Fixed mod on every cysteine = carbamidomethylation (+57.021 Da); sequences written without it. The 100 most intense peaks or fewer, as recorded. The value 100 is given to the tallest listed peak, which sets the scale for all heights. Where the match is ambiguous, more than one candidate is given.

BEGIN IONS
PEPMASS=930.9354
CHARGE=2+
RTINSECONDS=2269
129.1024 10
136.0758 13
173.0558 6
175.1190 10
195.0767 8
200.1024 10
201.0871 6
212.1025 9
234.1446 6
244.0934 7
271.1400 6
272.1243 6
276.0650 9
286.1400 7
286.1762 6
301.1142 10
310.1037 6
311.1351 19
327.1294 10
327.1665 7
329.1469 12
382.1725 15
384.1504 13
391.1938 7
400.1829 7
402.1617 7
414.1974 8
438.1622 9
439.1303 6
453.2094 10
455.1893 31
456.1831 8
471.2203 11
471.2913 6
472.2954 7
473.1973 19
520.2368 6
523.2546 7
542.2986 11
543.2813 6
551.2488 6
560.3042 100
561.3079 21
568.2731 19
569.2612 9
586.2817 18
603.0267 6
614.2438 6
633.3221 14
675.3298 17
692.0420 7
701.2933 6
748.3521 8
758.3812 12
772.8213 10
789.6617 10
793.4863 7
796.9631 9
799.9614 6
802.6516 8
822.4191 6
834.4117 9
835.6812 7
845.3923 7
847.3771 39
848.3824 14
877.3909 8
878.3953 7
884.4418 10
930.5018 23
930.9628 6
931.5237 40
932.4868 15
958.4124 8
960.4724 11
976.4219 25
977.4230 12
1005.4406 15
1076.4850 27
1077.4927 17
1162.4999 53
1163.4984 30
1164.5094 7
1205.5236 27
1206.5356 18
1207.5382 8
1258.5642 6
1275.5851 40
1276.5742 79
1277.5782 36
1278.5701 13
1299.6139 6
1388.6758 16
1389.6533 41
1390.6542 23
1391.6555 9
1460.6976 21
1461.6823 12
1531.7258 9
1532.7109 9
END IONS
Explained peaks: 129.10: y1-H2O | 173.06: b2 | 234.14: y2 | 286.18: internal TAI | 301.11: b3 | 327.17: internal PTQ | 384.15: b4-H2O | 402.16: b4 | 414.20: internal PTQS | 455.19: b5-H2O | 473.20: b5 | 542.30: y5-H2O | 543.28: y5-NH3 | 560.30: y5 | 561.31: y5 13C | 568.27: b6-H2O | 569.26: b6-NH3 | 586.28: b6 | 675.33: y6 | 847.38: y8 | 848.38: y8 13C | 958.41: y9-H2O | 976.42: y9 | 977.42: y9 13C | 1162.50: y10 | 1163.50: y10 13C | 1164.51: y10 13C2 | 1258.56: y11-NH3 | 1275.59: y11 | 1388.68: y12
Call: GDQTAIIWEGDDPTQSK, probability 99%
Molecular formula: C79H121N21O31
Error: +1.3 ppm
Cleavages seen: 11 of 16
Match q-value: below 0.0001
Residues the ladder does not order: G1-D2, G10-D11, P13-Q15, S16-K17

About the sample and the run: Cleavage enzyme: trypsin. MS/MS on Q Exactive HF, fragmentation by HCD.